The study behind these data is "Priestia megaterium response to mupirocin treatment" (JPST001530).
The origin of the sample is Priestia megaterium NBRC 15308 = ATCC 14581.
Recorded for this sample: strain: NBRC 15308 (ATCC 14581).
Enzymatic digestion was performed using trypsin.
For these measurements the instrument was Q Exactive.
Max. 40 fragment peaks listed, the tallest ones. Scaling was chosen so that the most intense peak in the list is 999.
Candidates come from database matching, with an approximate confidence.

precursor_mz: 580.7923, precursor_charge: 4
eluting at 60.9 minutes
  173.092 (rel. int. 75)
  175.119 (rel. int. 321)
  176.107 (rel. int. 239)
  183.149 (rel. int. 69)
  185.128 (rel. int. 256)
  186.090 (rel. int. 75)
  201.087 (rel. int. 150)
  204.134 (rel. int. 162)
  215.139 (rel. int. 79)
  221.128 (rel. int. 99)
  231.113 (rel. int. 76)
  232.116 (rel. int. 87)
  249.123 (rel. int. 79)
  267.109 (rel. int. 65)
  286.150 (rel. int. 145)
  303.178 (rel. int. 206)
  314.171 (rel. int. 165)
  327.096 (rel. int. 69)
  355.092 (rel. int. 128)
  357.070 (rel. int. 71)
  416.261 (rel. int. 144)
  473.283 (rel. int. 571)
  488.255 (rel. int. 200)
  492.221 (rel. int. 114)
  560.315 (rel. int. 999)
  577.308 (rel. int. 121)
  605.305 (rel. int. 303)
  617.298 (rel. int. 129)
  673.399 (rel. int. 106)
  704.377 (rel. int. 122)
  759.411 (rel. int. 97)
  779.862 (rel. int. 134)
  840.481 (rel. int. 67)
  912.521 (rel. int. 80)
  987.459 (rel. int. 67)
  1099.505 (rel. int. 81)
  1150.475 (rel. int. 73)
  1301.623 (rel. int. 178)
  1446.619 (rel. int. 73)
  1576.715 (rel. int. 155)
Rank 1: IAELGTMHRYEMSGALSGLQR
Confidence in the match: 0.99
PTMs: none
Calculated monoisotopic mass: 2319.1464 Da
Mass error: -2.7 ppm
Matched intensity: 56%
Backbone bonds with an ion: 10 of 20
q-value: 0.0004
Taxon: Priestia megaterium
Order taken from the database: I1-A2, L4-E11, M12-G14
Ion assignments:
| m/z | ion |
|---|---|
| 173.092 | int AE-CO |
| 175.119 | y1 |
| 185.128 | b2 |
| 201.087 | int AE |
| 286.150 | y2-NH3 |
| 303.178 | y2 |
| 314.171 | b3 |
| 416.261 | y3 |
| 473.283 | y4 |
| 560.315 | y5 |
| 673.399 | y6 |
| 779.862 | b14-H2O^2 |
| 1301.623 | b11 |
| 1576.715 | b14 |